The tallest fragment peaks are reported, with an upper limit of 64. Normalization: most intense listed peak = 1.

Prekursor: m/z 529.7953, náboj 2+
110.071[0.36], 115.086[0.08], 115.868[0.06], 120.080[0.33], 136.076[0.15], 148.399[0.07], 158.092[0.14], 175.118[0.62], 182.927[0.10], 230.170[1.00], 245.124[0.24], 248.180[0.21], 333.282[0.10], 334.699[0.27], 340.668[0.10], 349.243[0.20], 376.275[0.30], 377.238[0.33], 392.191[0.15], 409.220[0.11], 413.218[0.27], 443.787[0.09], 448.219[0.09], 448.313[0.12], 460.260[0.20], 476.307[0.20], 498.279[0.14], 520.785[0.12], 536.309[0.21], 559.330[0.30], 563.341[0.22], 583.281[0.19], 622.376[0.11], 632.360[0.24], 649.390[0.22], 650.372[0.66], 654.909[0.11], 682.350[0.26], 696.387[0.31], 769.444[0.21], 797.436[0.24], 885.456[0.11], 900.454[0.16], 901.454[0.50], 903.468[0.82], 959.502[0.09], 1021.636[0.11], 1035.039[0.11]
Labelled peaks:
120.08	immonium F
158.09	y(1)-NH3+
175.12	y(1)+
230.17	whole tag
245.12	y(2)-NH3+
349.24	a(1)+
377.24	b(1)+
392.19	y(3)-NH3+
409.22	y(3)+
448.31	a(2)+
476.31	b(2)+
520.79	precursor-H2O++
563.34	b(3)+
583.28	y(5)+
622.38	a(4)+
632.36	b(4)-H2O+
650.37	b(4)+
682.35	y(6)+
769.44	a(5)+
797.44	b(5)+
First choice: (+229.16)-FVSSFSR [confident]
Modified residues: a TMT 6/10/11-plex tag on the N-terminus
Monoisotopic mass: 1057.5759 Da
Mass error: +0.1 ppm
Backbone bonds with an ion: 6 of 6
Order not fixed by the main ion series: none

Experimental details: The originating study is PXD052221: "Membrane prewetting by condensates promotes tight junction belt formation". The sample under study is from Canis lupus familiaris. The sample: strain: MDCK-II. The protease used was trypsin. Instrument used: Orbitrap Fusion Lumos.